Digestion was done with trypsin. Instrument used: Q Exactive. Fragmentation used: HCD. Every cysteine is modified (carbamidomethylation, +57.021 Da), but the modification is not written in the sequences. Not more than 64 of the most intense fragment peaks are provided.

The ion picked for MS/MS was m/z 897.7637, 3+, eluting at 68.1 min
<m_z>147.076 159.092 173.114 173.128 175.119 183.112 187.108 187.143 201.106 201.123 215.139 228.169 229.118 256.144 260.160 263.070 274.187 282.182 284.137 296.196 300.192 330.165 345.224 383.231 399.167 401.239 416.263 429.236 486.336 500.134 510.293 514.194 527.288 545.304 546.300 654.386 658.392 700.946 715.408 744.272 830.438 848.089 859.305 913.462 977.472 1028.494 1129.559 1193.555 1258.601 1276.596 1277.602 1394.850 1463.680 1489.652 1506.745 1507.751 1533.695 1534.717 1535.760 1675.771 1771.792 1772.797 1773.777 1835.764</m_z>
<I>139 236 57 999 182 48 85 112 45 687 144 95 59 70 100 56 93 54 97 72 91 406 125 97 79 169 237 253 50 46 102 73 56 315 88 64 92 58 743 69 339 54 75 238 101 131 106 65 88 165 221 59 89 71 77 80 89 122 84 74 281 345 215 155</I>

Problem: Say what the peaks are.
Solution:
  175.119 y1 +R
  274.187 y2 +V
  345.224 y3 +A
  173.114 y3(2+)
  416.263 y4 +A
  545.304 y5 +E
  658.392 y6 +L
  715.408 y7 +G
  830.438 y8 +D
  977.472 y9 +M[+15.9949]
  1193.555 y11 +TD
  1835.764 y16
  201.123 b2 +SI
  300.192 b3 +V
  401.239 b4 +T
  527.288 y5-H2O
  1028.494 y10-CH4SO
  183.112 b2-H2O
  282.182 b3-H2O
  383.231 b4-H2O
  173.128 a2
  187.143 int(TL-CO)
  215.139 int(TL)
  228.169 int(VK)
  229.118 int(LD)
  256.144 int(PW-CO)
  263.070 int(DM[+15.9949])
  284.137 int(PW)
  330.165 int(TLD)
  399.167 int(PWD)
  429.236 int(VTLD)
  514.194 int(PWDD)
  159.092 immonium W

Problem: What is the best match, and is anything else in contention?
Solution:
* SIVTLDVKPWDDETDM[+15.9949]DGLEAAVR 0.99